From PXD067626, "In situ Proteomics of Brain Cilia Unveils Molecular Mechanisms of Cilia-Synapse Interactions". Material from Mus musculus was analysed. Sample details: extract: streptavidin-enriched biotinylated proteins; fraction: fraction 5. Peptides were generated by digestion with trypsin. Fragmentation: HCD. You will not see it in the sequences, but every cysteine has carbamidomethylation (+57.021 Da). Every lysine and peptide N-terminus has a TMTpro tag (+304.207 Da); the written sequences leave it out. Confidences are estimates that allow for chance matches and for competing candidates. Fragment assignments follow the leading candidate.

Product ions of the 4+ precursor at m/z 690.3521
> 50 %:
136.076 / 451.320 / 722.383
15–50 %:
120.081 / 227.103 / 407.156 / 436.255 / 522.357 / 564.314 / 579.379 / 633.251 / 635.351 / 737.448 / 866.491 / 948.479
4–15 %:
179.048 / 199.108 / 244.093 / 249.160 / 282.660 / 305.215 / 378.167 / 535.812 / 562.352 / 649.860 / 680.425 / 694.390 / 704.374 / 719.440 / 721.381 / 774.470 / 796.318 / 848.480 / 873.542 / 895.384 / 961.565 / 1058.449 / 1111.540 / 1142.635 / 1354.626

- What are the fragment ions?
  [(451.32, "y1 +K"), (579.38, "y2 +Q"), (680.43, "y3 +T"), (737.45, "y4 +G"), (866.49, "y5 +E"), (1142.64, "y7 +YL"), (436.26, "b1 +M"), (564.31, "b2 +Q"), (635.35, "b3 +A"), (722.38, "b4 +S"), (948.48, "b6 +PE"), (1111.54, "b7 +Y"), (1354.63, "b9 +QD"), (562.35, "y2-NH3"), (719.44, "y4-H2O"), (848.48, "y5-H2O"), (961.57, "y6-H2O"), (704.37, "b4-H2O"), (694.39, "a4"), (199.11, "internal PE-CO"), (227.10, "internal PE"), (244.09, "internal QD"), (378.17, "internal DYV"), (407.16, "internal YQD"), (633.25, "internal PEYQD"), (796.32, "internal PEYQDY"), (136.08, "imm Y"), (305.22, "cleaved tag")]

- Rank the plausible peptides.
  - MQASPEYQDYVYLEGTQK, probability 99%